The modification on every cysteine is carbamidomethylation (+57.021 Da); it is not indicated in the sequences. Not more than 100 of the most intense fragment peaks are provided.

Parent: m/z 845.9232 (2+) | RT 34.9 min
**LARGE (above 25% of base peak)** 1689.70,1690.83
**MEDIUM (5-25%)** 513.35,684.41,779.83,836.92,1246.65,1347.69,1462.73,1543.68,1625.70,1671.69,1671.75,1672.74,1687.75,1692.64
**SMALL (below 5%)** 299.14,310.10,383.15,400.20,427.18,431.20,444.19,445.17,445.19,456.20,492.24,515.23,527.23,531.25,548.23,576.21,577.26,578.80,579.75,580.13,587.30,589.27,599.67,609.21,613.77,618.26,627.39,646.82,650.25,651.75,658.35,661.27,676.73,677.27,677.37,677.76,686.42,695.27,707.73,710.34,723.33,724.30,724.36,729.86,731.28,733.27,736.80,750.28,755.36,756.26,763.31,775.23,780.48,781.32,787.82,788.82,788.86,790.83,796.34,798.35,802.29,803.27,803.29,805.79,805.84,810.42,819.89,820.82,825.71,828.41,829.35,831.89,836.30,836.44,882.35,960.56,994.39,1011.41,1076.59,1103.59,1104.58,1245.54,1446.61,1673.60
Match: EVDTGNDIYGNPIKR
Match probability: 99%
Mods: none | Chemical formula: C72H115N21O26 | Intensity explained: 37% | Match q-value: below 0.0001 | Protein: Metalloproteinase inhibitor 2 (GSONMT00070127001, A0A060WA03) | Location: 54-68 | Observed mass: 1689.832 Da | Order taken from the database: E1-V2, G5-D7, I8-Y9, P12-R15
Peak identities:
427.18 → b4-H2O
445.19 → b4
513.35 → y4
627.39 → y5
684.41 → y6
731.28 → b7
836.92 → parent-H2O++
960.56 → y8
1246.65 → y11
1347.69 → y12
1462.73 → y13
1690.83 → parent

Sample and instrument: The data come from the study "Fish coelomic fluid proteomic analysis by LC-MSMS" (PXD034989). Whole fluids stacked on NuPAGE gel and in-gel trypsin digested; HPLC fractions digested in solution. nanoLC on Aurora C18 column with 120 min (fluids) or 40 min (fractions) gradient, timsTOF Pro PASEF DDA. Proteolysis was carried out with trypsin. The instrument was timsTOF Pro.